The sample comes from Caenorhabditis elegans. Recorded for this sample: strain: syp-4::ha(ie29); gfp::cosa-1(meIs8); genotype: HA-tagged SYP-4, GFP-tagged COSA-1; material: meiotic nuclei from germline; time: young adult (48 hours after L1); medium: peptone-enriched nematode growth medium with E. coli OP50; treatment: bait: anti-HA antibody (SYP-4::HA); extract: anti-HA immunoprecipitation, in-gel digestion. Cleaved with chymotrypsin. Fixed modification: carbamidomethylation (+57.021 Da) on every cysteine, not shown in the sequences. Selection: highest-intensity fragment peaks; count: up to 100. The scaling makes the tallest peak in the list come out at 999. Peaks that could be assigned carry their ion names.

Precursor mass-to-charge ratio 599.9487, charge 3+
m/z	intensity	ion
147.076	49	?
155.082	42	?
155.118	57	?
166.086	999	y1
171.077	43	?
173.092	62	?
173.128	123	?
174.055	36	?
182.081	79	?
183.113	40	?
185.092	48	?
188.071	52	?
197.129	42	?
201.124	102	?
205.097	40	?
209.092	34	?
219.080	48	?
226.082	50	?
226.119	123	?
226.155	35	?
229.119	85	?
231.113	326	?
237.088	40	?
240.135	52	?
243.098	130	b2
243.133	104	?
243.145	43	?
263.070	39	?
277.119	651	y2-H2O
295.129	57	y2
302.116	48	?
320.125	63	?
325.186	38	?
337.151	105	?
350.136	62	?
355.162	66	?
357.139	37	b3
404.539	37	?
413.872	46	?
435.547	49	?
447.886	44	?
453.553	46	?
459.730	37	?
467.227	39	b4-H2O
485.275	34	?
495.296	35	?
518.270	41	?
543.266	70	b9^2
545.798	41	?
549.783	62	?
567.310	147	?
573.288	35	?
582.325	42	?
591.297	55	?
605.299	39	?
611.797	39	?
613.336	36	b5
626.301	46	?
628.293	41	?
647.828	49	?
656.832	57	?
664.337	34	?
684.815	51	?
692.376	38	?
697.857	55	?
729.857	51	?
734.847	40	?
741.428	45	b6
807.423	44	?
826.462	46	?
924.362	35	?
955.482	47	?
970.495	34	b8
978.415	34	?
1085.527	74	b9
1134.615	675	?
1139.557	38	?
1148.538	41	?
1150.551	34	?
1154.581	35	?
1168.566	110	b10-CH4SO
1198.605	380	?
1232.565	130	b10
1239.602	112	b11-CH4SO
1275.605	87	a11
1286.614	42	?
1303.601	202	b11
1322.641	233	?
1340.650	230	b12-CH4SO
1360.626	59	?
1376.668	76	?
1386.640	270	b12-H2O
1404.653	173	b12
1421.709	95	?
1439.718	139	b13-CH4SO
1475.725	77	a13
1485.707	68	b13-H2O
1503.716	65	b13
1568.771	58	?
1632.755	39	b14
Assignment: (ac)-AENKKKNDDM(ox)ATVEF
Estimated confidence: very high, 99%
Modifications: acetylation on the N-terminus and oxidation on M10
Monoisotopic mass: 1796.8251 Da
Mass error: -0.4 ppm
Intensity explained: 42%
From protein: RNA helicase (eif-4a3, Q9BL61)
Taxon: Caenorhabditis elegans
Measured neutral mass: 1796.824 Da
Order not shown by the fragments: A1-E2, N7-D8